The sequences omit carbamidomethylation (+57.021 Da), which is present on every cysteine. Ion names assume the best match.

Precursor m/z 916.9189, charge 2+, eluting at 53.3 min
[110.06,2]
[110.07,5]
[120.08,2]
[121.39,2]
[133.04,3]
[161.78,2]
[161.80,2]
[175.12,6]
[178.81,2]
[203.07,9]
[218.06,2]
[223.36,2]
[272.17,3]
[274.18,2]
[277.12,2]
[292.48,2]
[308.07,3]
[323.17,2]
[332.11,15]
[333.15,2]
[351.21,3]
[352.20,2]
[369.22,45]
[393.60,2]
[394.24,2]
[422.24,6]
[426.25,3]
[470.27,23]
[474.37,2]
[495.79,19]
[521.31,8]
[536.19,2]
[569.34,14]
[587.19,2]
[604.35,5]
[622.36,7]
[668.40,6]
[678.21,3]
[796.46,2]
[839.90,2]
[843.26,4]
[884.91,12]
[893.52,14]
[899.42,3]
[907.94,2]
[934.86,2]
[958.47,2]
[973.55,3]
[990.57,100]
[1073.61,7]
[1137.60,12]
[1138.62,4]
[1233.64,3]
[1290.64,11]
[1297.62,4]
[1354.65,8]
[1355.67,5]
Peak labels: y1 at 175.12; y2 at 272.17; y3 at 369.22; y4 at 470.27; y5 at 569.34; y6 at 668.40; y7 at 796.46; y8 at 893.52; y9 at 990.57; y9^2 at 495.79; y10 at 1137.60; y11 at 1297.62; y12 at 1354.65; b2 at 203.07; b3 at 332.11; b5 at 536.19; b7 at 843.26; y3-18 at 351.21; y9-17 at 973.55; y10-64 at 1073.61; y11-64 at 1233.64; b6-18 at 678.21; precursor-64^2 at 884.91; internal GC at 218.06; internal EF at 277.12; internal CM[Oxidation] at 308.07; internal PPQ at 323.17; internal PPQV at 422.24; internal PPQVV at 521.31; internal PPQVVT at 622.36; immonium F at 120.08; immonium C(cam) at 133.04
Top hit: SDEFGCM[Oxidation]PPQVVTPPR - firm, 99%
Modified residues: oxidation on M7; Chemical formula: C78H121N21O26S2; Protein: Basement membrane-specific heparan sulfate proteoglycan core protein (HSPG2, P98160); Location: 398-413; Protein's organism: Homo sapiens; Neutral mass: 1831.823 Da; Residues whose order the peaks leave open: S1-D2

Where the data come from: The material is from Homo sapiens. The sample: material: laser-microdissected kidney biopsy tissue (FFPE); clinical group: idiopathic nephrotic syndrome. Proteins were proteolysed with trypsin. Mass spectrometer Orbitrap Exploris 480, fragmentation HCD.